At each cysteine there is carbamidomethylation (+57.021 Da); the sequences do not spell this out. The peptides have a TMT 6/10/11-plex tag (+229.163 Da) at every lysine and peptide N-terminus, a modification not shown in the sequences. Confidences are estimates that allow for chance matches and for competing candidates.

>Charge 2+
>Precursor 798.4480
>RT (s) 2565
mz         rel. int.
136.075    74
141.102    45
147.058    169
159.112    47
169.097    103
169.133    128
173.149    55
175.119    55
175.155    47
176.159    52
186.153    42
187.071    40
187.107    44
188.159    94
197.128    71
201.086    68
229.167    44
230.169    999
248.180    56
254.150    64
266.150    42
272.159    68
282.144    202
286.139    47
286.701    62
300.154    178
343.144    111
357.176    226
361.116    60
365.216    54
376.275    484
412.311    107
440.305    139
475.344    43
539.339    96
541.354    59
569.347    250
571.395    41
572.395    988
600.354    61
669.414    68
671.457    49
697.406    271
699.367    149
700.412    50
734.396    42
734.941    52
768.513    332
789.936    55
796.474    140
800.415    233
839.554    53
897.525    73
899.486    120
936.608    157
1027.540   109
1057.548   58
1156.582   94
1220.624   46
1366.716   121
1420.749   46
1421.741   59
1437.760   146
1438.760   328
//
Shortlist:
1. PLEQVTCYK: 99%
Mods: only the fixed ones; Theoretical neutral mass: 1594.8795 Da; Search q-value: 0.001; Taxon: Homo sapiens; Neutral mass: 1594.881 Da
Ions assigned: 376.275 [y1+]; 539.339 [y2+]; 699.367 [y3+]; 800.415 [y4+]; 899.486 [y5+]; 1027.540 [y6+]; 1156.582 [y7+]; 440.305 [b2+]; 569.347 [b3+]; 697.406 [b4+]; 796.474 [b5+]; 897.525 [b6+]; 1057.548 [b7+]; 1220.624 [b8+]; 412.311 [a2+]; 541.354 [a3+]; 669.414 [a4+]; 789.936 [prec-NH3++]; 357.176 [internal-EQV]; 136.075 [Imm-Y]; 230.169 [cleaved tag]

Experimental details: Sample species: Homo sapiens. Sample conditions: strain: SaOS-2; material: osteosarcoma cells; tmt mix: MST4 overexpression and empty vector control, three replicates each. For digestion, trypsin was used. Fragmentation: HCD; instrument: Orbitrap Fusion.